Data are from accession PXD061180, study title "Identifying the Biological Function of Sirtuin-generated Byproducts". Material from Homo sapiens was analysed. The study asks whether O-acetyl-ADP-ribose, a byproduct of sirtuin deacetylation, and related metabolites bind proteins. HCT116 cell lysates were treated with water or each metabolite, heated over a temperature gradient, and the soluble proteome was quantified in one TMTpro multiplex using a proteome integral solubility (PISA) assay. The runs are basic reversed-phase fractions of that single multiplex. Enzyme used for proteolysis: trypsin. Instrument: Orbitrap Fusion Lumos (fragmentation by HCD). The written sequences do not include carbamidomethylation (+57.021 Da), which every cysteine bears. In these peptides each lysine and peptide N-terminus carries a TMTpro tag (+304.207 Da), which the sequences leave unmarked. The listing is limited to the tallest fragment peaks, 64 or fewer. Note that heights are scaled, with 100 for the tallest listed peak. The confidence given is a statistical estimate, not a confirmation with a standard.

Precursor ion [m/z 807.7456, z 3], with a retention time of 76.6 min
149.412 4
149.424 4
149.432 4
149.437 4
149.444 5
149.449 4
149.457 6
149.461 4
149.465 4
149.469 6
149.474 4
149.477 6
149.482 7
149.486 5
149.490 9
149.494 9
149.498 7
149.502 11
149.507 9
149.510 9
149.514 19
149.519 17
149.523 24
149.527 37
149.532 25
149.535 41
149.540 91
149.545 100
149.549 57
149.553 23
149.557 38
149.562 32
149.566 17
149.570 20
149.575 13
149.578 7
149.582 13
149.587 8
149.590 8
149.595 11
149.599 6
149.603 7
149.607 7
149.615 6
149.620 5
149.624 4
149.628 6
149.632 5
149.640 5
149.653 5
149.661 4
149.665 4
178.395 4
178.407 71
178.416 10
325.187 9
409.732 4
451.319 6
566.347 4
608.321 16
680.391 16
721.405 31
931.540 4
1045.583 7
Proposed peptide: STDLPLNIECFM[Oxidation]NDK
Chance of being right: 0.65
Lower-ranked matches: n/a
Precursor neutral mass: 2420.215 Da
Peak labels:
451.319	y(1)
566.347	y(2)
608.321	b(3)
680.391	y(3)
721.405	b(4)
931.540	b(6)
1045.583	b(7)